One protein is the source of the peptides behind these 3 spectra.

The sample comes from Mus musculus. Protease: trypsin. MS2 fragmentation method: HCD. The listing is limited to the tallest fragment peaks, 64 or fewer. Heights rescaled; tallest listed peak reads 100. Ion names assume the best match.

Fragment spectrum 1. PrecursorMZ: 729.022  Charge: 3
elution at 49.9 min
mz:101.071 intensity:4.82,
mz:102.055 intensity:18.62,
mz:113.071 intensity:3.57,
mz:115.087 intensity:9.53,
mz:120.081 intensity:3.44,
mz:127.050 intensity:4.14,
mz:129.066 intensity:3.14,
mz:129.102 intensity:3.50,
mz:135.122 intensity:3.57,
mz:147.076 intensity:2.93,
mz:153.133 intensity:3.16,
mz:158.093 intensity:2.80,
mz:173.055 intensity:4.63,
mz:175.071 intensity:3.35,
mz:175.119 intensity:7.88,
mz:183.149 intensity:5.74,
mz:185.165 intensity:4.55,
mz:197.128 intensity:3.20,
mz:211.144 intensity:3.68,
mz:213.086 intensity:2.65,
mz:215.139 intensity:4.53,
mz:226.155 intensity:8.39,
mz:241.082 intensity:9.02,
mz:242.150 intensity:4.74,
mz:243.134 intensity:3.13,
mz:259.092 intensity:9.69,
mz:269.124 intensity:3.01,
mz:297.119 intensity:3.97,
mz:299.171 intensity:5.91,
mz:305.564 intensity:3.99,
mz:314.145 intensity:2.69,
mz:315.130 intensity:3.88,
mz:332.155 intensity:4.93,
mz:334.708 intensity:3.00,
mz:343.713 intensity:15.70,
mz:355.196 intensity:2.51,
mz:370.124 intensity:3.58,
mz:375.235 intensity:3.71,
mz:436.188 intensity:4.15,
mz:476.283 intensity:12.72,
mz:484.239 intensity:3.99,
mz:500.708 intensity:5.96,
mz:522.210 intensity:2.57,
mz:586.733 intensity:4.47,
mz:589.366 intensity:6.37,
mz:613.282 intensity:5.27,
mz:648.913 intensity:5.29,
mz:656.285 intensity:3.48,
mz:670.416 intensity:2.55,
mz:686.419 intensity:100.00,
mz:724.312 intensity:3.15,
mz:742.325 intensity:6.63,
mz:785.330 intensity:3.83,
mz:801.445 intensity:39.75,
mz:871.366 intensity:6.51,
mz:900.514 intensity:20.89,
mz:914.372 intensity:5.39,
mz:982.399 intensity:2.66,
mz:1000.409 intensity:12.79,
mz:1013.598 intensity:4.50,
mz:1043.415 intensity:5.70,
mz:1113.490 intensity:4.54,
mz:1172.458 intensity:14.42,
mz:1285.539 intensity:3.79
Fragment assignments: 686.419 -> y6, 801.445 -> y7, 900.514 -> y8, 102.055 -> imm(E), 343.713 -> y6(2+), 1172.458 -> b10, 476.283 -> y4, 259.092 -> int. EE, 241.082 -> int. EE-H2O, 226.155 -> int. PK, 175.119 -> y1, 742.325 -> int. PKEEEE, 589.366 -> y5, 183.149 -> int. PL-CO, 1043.415 -> b9, 914.372 -> b8, 613.282 -> int. PKEEE, 173.055 -> b2, 215.139 -> int. LT, 1013.598 -> y9, 586.733 -> b10(2+), 484.239 -> int. PKEE, 785.330 -> b7, 1285.539 -> b11, 375.235 -> y3, 211.144 -> int. PL, 656.285 -> b6, 197.128 -> int. LT-H2O, 243.134 -> int. EL, 334.708 -> y6-H2O(2+), 158.093 -> y1-NH3, 213.086 -> int. DP, 522.210 -> b9(2+), 355.196 -> int. PKE
Top candidate: GDPKEEEEEELVDPLTTVR, 99%

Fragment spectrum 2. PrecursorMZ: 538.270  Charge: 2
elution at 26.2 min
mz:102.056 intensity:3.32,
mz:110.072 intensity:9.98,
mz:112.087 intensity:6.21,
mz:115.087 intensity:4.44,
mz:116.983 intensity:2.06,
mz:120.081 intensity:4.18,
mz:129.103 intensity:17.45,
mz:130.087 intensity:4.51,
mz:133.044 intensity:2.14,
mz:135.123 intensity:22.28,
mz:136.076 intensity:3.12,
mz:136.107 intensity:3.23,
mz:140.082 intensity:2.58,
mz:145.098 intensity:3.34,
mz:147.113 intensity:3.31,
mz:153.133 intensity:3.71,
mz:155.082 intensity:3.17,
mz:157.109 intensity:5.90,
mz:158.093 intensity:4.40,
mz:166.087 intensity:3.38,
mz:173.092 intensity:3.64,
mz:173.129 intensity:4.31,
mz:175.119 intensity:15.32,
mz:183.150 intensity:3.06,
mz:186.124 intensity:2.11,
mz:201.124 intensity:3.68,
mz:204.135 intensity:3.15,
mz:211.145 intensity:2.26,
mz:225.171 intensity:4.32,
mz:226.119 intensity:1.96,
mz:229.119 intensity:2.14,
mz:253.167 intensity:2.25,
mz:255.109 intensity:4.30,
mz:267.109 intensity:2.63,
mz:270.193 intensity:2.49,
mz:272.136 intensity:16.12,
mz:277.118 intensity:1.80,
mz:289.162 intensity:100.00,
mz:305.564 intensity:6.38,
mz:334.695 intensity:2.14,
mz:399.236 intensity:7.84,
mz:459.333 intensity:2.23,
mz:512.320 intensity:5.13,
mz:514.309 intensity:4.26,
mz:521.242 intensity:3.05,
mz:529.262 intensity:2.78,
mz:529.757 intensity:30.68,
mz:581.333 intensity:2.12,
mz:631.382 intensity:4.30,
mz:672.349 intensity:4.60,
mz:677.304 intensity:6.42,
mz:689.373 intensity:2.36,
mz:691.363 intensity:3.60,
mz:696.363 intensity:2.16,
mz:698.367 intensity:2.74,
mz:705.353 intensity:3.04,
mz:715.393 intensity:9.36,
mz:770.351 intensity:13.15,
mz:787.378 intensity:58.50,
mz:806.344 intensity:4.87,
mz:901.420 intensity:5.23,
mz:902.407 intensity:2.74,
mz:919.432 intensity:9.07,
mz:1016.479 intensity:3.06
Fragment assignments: 289.162 -> y2, 787.378 -> b6, 529.757 -> parent-NH3(2+), 272.136 -> y2-NH3, 175.119 -> y1, 770.351 -> b6-NH3, 919.432 -> y7, 399.236 -> b3, 677.304 -> y5, 112.087 -> imm(R-NH3), 157.109 -> y1-H2O, 901.420 -> b7, 512.320 -> b4, 806.344 -> y6, 672.349 -> b5, 158.093 -> y1-NH3, 102.056 -> imm(E), 529.262 -> parent-H2O(2+), 902.407 -> y7-NH3, 270.193 -> b2, 253.167 -> b2-NH3, 133.044 -> imm(C(cam))
Top candidate: RLELC(+57.02)DNR, 99%

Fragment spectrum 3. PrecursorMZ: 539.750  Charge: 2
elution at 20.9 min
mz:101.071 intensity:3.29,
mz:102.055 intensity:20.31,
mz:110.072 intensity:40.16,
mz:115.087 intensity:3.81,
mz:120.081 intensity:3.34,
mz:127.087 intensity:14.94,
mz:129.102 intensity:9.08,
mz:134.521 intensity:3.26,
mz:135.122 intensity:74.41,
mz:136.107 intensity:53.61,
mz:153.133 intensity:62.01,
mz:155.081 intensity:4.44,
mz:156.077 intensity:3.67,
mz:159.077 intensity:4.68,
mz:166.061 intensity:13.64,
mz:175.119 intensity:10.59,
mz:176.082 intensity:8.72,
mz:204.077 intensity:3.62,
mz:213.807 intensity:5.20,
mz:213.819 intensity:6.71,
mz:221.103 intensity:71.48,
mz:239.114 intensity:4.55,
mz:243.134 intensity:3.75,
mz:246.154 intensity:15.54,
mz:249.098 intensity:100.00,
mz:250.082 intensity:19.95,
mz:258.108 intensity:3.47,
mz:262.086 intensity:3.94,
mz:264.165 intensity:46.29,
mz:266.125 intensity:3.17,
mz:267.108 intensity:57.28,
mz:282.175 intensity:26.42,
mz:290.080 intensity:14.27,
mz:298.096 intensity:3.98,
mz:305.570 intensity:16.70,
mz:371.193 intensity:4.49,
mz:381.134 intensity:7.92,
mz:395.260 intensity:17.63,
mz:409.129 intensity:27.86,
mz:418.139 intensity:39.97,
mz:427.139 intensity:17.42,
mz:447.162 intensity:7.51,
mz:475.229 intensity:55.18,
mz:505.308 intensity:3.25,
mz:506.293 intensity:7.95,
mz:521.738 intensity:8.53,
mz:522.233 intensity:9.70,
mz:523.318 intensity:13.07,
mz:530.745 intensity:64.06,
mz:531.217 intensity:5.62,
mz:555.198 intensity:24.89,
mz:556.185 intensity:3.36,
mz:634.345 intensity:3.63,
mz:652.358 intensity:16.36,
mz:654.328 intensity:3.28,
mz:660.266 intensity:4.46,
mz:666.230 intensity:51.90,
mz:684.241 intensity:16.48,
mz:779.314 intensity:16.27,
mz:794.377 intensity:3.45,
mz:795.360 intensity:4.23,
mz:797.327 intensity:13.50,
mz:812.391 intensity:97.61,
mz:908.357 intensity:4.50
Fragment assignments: 249.098 -> b2-H2O, 812.391 -> y6, 135.122 -> y1-H2O, 530.745 -> parent-H2O(2+), 153.133 -> y1, 267.108 -> b2, 475.229 -> y7(2+), 136.107 -> y1-NH3, 666.230 -> b5-H2O, 264.165 -> y2-H2O, 110.072 -> imm(H), 418.139 -> int. C(+57.02)EQ, 409.129 -> b3-H2O, 282.175 -> y2, 555.198 -> int. HC(+57.02)EQ, 102.055 -> a1, 395.260 -> y3, 427.139 -> b3, 684.241 -> b5, 652.358 -> y5, 779.314 -> b6-H2O, 290.080 -> int. C(+57.02)E, 797.327 -> b6, 523.318 -> y4, 506.293 -> y4-NH3, 239.114 -> a2, 908.357 -> b7-H2O, 371.193 -> int. EQL, 795.360 -> y6-NH3, 298.096 -> int. HC(+57.02), 262.086 -> int. C(+57.02)E-CO, 243.134 -> int. LE, 634.345 -> y5-H2O, 258.108 -> int. EQ, 794.377 -> y6-H2O, 556.185 -> b4, 101.071 -> imm(Q), 505.308 -> y4-H2O
Top candidate: EHC(+57.02)EQLEK(+6.02), 99%

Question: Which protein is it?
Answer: Cytochrome b-c1 complex subunit 6, mitochondrial (Uqcrh, P99028).

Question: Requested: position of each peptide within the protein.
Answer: GDPKEEEEEELVDPLTTVR (14-32), EHCEQLEK (33-40), RLELCDNR (47-54).

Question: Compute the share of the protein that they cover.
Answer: A total of 35 of 89 residues (39%).